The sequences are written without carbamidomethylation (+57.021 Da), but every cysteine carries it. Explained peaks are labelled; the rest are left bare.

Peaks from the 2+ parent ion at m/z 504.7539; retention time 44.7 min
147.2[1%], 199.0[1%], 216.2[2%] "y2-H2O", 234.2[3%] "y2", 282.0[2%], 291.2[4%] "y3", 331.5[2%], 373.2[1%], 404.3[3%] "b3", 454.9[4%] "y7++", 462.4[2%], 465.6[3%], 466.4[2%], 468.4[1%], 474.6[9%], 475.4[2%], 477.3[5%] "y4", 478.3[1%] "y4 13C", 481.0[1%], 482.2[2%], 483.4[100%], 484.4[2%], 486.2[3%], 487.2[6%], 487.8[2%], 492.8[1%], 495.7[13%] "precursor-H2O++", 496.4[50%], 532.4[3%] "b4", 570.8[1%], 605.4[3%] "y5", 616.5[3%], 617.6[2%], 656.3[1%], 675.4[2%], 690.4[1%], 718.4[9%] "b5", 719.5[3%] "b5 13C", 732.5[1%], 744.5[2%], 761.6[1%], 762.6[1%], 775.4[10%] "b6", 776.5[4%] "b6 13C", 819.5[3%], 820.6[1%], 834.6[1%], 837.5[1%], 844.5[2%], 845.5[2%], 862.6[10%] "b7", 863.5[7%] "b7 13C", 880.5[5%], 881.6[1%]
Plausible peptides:
  (carb)-GFRQWGSK (0.85)
Formula: C45H65N15O12
Backbone bonds with an ion: 6 of 7
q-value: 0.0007
From protein: Transketolase (tkt, P45694)
Position in protein: 90-97
Species: Bacillus subtilis

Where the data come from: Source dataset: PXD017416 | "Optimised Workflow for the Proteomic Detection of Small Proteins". Organism(s): Bacillus subtilis subsp. subtilis str. 168. Enzyme used for proteolysis: trypsin. Fragmentation was done with CID. Fragment m/z values are accurate only to about 0.5.